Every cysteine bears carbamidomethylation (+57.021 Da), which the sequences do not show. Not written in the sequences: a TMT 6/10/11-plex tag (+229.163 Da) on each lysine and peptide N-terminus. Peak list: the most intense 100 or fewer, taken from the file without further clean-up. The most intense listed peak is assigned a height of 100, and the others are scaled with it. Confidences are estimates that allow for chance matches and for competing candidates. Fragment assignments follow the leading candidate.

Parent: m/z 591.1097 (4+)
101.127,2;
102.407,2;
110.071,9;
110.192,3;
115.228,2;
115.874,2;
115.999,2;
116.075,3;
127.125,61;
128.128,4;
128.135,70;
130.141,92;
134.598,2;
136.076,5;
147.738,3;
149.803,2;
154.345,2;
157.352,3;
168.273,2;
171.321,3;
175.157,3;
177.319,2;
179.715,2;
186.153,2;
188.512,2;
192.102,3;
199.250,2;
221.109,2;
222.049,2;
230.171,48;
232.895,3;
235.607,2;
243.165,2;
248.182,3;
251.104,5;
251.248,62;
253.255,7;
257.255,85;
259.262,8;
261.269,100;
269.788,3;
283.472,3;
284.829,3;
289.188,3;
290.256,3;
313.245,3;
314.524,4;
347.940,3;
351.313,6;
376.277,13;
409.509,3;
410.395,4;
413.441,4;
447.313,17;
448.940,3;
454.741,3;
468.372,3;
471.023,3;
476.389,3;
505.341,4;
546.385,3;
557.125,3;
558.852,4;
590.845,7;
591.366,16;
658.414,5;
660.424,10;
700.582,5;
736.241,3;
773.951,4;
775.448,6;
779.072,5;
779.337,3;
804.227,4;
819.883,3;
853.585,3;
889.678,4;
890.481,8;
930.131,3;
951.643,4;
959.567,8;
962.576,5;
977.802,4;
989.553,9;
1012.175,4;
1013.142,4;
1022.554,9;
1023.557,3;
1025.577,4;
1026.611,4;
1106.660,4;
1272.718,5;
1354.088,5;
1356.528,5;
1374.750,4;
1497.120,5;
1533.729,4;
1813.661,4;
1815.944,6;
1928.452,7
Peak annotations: 127.13 [reporter]; 128.13 [reporter]; 128.14 [reporter]; 130.14 [reporter]; 230.17 [intact tag]; 376.28 [y1]; 447.31 [y2]; 546.39 [y3]; 660.42 [y4]; 775.45 [y5]; 890.48 [y6]; 989.55 [y7]
Potential peptides:
  KTEPTKVDDNVAK (prob. 90%)
Modified residues: only the fixed ones
Monoisotopic mass: 2360.4087 Da
Source protein: Anamorsin homolog (MGAL_10B068608, A0A8B6D0Q2)
Species: Mytilus galloprovincialis
Observed mass: 2360.410 Da

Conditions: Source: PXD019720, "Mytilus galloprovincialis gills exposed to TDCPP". Sample: Mytilus galloprovincialis. Recorded for this sample: run type: fraction series; material: gills; mixed conditions: control, solvent control (acetone) and TDCPP 10 µg/L at 7 and 28 days; extract: high pH reversed-phase peptide fraction; fraction: fraction 5. Digested with trypsin. MS instrument: LTQ Orbitrap Elite.